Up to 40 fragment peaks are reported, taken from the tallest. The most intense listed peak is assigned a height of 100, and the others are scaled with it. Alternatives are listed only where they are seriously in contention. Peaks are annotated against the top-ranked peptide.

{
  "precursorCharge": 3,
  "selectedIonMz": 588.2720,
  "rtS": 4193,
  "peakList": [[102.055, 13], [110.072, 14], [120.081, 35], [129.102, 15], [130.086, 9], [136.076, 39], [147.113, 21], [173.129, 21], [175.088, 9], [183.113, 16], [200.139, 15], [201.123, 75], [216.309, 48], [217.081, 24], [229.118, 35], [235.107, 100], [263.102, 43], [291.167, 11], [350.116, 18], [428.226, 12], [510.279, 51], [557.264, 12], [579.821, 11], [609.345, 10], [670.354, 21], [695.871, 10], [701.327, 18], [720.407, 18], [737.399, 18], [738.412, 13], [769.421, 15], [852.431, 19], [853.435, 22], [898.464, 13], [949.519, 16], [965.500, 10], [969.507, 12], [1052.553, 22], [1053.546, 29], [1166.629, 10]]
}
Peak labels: a2 = 235.11, b2 = 263.10, F immonium = 120.08, y6 = 670.35, y1 = 147.11, y13++ = 701.33, y7 = 769.42, y1-H2O = 129.10, H immonium = 110.07, E immonium = 102.06, y8 = 898.46, y9 = 969.51, y5 = 557.26, y4 = 428.23, y3 = 291.17, y1-NH3 = 130.09
Rank 1: DFVTDTDAEVLEHSGK (confidence 90%)
PTMs: none
Calculated monoisotopic mass: 1761.8057 Da
Cleavages seen: 10 of 15
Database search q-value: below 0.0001
Source protein: Transcriptional regulator ATRX (Atrx, Q61687)
Protein's organism: Mus musculus
Precursor neutral mass: 1761.794 Da

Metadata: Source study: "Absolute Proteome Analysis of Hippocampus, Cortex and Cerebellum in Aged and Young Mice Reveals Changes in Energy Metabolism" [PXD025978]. Sample source (organism): Mus musculus. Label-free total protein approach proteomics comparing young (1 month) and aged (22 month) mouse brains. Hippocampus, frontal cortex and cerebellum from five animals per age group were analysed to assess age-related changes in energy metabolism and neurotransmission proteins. Proteolytic enzyme: trypsin. Run on Q Exactive HF, fragmented with HCD.